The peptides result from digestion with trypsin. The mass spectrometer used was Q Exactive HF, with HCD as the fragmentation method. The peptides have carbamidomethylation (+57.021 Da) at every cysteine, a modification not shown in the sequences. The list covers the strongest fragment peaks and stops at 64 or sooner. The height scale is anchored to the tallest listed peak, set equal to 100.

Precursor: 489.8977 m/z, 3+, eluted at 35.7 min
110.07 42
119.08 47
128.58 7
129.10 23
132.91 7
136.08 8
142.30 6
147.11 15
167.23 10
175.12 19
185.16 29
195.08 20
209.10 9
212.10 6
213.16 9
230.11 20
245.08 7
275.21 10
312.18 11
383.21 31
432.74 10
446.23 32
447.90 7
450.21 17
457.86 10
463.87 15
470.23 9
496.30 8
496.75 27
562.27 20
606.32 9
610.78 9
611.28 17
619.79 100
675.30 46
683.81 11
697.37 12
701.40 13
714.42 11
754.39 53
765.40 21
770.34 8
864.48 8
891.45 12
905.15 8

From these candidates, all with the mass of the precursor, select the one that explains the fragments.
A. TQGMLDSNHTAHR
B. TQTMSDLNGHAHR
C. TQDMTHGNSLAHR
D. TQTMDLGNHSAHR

Answer: C
For the b and y ions, the match counts are 6 for A, 6 for B, 13 for C and 8 for D.

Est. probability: 0.99
What each peak is:
y1: 175.12
y2: 312.18
y3: 383.21
y4: 496.30
y6: 697.37
y7: 754.39
y8: 891.45
y8²⁺: 446.23
y9²⁺: 496.75
y10²⁺: 562.27
y11²⁺: 619.79
y12²⁺: 683.81
b2: 230.11
y11-H2O²⁺: 610.78
y11-NH3²⁺: 611.28
y12-NH3²⁺: 675.30
b2-H2O: 212.10
int. AH: 209.10
Imm-H: 110.07